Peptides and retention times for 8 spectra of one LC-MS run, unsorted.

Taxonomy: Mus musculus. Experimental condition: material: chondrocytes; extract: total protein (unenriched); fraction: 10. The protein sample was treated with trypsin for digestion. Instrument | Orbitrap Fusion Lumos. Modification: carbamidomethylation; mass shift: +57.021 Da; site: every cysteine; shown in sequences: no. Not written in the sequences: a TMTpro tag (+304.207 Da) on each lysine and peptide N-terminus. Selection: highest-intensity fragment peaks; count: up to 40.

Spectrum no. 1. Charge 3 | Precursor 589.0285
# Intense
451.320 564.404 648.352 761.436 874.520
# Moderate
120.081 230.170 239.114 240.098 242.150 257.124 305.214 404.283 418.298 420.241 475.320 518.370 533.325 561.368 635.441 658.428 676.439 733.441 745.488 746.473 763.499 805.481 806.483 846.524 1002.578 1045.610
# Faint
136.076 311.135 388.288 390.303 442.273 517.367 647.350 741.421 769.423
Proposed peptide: DLDLLQQALK, probability 99%
Peak labels: y1 +K = 451.320 | y2 +L = 564.404 | y3 +A = 635.441 | y4 +Q = 763.499 | b1 +D = 420.241 | b2 +L = 533.325 | b3 +D = 648.352 | b4 +L = 761.436 | b5 +L = 874.520 | b6 +Q = 1002.578 | y4-H2O = 745.488 | y4-NH3 = 746.473 | a4 = 733.441 | a5 = 846.524 | int. LQ = 242.150 | int. QQ = 257.124 | tag ion = 305.214
tR = 109.6 min

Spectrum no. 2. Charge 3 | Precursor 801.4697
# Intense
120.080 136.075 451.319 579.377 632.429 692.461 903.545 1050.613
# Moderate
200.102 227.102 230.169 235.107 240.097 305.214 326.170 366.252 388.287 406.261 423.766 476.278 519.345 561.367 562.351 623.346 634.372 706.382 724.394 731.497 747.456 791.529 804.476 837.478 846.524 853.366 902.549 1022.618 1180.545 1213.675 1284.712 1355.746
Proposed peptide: TLLVDGFYAAQQVLQK, probability 99%
Peak labels: y1 +K = 451.319 | y2 +Q = 579.377 | y3 +L = 692.461 | y4 +V = 791.529 | b1 +T = 406.261 | b2 +L = 519.345 | b3 +L = 632.429 | b4 +V = 731.497 | b5 +D = 846.524 | b6 +G = 903.545 | b7 +F = 1050.613 | b8 +Y = 1213.675 | b9 +A = 1284.712 | b10 +A = 1355.746 | y2-H2O = 561.367 | y2-NH3 = 562.351 | a7 = 1022.618 | int. AQ = 200.102 | int. YA = 235.107 | immonium F = 120.080 | immonium Y = 136.075 | tag ion = 305.214
tR = 126.0 min

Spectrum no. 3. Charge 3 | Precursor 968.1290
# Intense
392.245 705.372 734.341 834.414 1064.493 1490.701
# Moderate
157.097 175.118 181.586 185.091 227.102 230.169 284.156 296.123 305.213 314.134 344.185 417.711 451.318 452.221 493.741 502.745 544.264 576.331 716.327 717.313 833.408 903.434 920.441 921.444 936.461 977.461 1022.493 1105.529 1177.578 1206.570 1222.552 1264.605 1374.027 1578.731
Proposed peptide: SPSEESTTTTSPESISGSVPSSGSSGR, probability 99%
Peak labels: y1 +R = 175.118 | y8 = 734.341 | y9 +V = 833.408 | y10 +S = 920.441 | y11 +G = 977.461 | y12 +S = 1064.493 | y13 +I = 1177.578 | y14 +S = 1264.605 | y16 +PE = 1490.701 | b1 +S = 392.245 | b3 +PS = 576.331 | b4 +E = 705.372 | b5 +E = 834.414 | b6 +S = 921.444 | b7 +T = 1022.493 | y8-H2O = 716.327 | y8-NH3 = 717.313 | b6-H2O = 903.434 | b8-H2O = 1105.529 | b9-H2O = 1206.570 | int. PS-CO = 157.097 | int. PS = 185.091 | int. PE = 227.102 | int. PSE-H2O = 296.123 | int. PSE = 314.134 | tag ion = 305.213
tR = 54.3 min

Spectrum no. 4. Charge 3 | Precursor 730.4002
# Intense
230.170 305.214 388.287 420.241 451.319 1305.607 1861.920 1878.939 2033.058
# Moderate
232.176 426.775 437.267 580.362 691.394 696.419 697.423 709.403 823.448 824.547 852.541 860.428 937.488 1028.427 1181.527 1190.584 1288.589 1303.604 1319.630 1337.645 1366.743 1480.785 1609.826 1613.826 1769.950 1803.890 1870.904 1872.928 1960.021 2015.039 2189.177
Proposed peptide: DKPSSENNEEK, probability 99%
Peak labels: y1 +K = 451.319 | y2 +E = 580.362 | y3 +E = 709.403 | y4 +N = 823.448 | y5 +N = 937.488 | y9 = 1337.645 | y10 +K = 1769.950 | b1 +D = 420.241 | b2 +K = 852.541 | b2++ = 426.775 | b7 = 1366.743 | b8 +N = 1480.785 | b9 +E = 1609.826 | y3-H2O = 691.394 | y9-H2O = 1319.630 | a2 = 824.547 | precursor = 2189.177 | tag ion = 305.214
tR = 38.0 min

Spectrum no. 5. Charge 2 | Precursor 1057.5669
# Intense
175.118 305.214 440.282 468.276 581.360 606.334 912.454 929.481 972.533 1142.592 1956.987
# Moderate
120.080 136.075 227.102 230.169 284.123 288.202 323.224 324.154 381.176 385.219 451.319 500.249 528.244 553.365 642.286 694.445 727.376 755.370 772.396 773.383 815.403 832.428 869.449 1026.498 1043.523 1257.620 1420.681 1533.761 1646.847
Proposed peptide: YLLYDVNPPEGFNLR, probability 99%
Peak labels: y1 +R = 175.118 | y2 +L = 288.202 | y5 +GFN = 606.334 | y7 +PE = 832.428 | y8 +P = 929.481 | y9 +N = 1043.523 | y10 +V = 1142.592 | y11 +D = 1257.620 | y12 +Y = 1420.681 | y13 +L = 1533.761 | y14 +L = 1646.847 | b1 +Y = 468.276 | b2 +L = 581.360 | b3 +L = 694.445 | b5 +YD = 972.533 | y3-NH3 = 385.219 | y7-NH3 = 815.403 | y8-NH3 = 912.454 | y9-NH3 = 1026.498 | a1 = 440.282 | a2 = 553.365 | int. PE = 227.102 | int. PEG = 284.123 | int. PPE = 324.154 | int. PPEG = 381.176 | int. PPEGF = 528.244 | int. PPEGFN = 642.286 | immonium F = 120.080 | immonium Y = 136.075 | tag ion = 305.214
tR = 109.5 min

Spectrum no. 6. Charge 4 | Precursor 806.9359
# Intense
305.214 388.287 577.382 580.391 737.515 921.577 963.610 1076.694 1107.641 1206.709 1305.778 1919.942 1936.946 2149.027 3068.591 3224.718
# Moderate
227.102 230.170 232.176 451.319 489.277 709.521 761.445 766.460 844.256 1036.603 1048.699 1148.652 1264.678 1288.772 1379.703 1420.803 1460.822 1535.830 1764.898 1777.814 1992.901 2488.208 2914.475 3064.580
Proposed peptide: KPELPDGDNDDDVVADISNRK, probability 99%
Peak labels: y1 +K = 451.319 | y5 = 921.577 | y6 +D = 1036.603 | y7 +A = 1107.641 | y8 +V = 1206.709 | y9 +V = 1305.778 | y10 +D = 1420.803 | y11 +D = 1535.830 | y13 +ND = 1764.898 | y15 +GD = 1936.946 | y17 +PD = 2149.027 | y20 +PEL = 2488.208 | b1 +K = 737.515 | b3 +PE = 963.610 | b4 +L = 1076.694 | b6 +PD = 1288.772 | b8 +GD = 1460.822 | b12 = 1919.942 | a1 = 709.521 | a4 = 1048.699 | precursor = 3224.718 | int. PE = 227.102 | tag ion = 305.214
tR = 78.7 min

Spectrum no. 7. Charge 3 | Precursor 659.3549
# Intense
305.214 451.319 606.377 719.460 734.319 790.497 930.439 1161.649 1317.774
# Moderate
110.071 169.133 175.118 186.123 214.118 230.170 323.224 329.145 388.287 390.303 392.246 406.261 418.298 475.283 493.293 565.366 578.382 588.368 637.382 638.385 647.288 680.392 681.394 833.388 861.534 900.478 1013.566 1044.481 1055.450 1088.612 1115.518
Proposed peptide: TSILAAANPVSGHYDR, probability 99%
Peak labels: y1 +R = 175.118 | y5 = 647.288 | y6 +S = 734.319 | y7 +V = 833.388 | y8 +P = 930.439 | y9 +N = 1044.481 | y10 +A = 1115.518 | b1 +T = 406.261 | b2 +S = 493.293 | b3 +I = 606.377 | b4 +L = 719.460 | b5 +A = 790.497 | b6 +A = 861.534 | b2-H2O = 475.283 | b3-H2O = 588.368 | a3 = 578.382 | int. AAA = 214.118 | immonium H = 110.071 | tag ion = 305.214
tR = 74.1 min

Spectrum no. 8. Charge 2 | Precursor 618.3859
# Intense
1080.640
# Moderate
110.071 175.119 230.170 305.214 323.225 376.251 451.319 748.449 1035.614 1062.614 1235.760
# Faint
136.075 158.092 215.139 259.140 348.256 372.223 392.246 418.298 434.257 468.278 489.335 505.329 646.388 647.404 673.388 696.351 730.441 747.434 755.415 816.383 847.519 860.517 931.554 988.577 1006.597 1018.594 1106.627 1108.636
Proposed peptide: AITGTVLTR, probability 99%
Peak labels: y1 +R = 175.119 | y6 = 646.388 | y7 +T = 747.434 | y8 +I = 860.517 | b1 +A = 376.251 | b2 +I = 489.335 | b4 +TG = 647.404 | b5 +T = 748.449 | b6 +V = 847.519 | y1-NH3 = 158.092 | y2-NH3 = 259.140 | y3-NH3 = 372.223 | b5-H2O = 730.441 | a1 = 348.256 | precursor = 1235.760 | tag ion = 305.214
tR = 66.9 min